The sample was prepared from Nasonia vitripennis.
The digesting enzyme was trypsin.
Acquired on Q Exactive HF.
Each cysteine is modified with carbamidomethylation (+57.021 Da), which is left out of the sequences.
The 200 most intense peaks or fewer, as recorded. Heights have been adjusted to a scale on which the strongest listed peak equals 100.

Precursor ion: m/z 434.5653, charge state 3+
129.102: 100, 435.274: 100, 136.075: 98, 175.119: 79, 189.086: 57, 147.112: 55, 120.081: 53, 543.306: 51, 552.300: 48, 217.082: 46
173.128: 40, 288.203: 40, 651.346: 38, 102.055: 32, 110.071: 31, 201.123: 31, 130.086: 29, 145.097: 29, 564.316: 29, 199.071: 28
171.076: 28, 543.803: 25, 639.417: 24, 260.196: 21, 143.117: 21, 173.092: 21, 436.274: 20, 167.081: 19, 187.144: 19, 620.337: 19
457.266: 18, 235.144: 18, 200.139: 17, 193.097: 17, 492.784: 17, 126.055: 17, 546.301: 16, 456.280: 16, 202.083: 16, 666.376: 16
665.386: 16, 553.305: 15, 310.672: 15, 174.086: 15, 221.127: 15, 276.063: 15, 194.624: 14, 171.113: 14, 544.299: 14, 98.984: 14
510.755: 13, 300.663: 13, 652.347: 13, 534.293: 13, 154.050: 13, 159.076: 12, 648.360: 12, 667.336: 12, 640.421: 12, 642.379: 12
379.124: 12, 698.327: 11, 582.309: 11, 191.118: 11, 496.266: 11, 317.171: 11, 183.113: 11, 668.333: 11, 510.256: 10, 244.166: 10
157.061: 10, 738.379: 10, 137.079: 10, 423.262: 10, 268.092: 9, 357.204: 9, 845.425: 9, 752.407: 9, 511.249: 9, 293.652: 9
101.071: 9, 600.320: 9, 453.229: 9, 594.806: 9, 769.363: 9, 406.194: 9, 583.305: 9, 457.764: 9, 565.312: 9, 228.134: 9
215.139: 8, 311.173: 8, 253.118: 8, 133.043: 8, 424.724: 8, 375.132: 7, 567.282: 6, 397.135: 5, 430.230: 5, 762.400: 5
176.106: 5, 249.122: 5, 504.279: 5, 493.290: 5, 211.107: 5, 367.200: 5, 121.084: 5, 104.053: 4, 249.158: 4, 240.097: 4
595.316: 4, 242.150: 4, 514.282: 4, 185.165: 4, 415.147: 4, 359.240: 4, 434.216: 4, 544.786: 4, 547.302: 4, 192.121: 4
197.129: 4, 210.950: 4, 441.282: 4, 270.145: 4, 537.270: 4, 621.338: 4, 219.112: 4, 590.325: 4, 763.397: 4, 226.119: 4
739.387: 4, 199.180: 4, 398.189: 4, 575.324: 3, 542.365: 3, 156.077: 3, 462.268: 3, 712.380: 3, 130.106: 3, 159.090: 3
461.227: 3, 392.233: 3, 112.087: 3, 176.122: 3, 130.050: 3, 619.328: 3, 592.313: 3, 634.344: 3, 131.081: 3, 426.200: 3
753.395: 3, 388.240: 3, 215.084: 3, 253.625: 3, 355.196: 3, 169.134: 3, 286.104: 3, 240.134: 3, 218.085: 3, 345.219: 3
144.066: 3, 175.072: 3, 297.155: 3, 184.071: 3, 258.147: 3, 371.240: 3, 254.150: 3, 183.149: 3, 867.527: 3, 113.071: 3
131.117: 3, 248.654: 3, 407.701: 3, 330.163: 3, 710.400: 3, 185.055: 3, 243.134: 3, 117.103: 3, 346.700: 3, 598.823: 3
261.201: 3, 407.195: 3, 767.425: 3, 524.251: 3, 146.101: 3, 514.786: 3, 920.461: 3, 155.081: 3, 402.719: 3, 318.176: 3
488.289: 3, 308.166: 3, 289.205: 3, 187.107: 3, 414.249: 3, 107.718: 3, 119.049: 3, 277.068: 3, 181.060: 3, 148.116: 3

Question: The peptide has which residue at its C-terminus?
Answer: That is arginine (R).

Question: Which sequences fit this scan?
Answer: {"SETASLLPDGRR": "99%"}

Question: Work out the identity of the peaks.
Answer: 102.055 imm E, 112.087 imm R-NH3, 175.119 y1+, 176.122 y1+ isotope, 189.086 a2+, 194.624 y3++, 199.071 b2-H2O+, 217.082 b2+, 218.085 b2+ isotope, 243.134 y4-H2O++, 300.663 y5++, 357.204 y6++, 388.240 y3+, 457.266 y8++, 457.764 y8++ isotope, 492.784 y9++, 493.290 y9++ isotope, 543.306 y10++, 543.803 y10++ isotope, 582.309 y5-H2O+, 598.823 y11-H2O++, 600.320 y5+, 651.346 parent++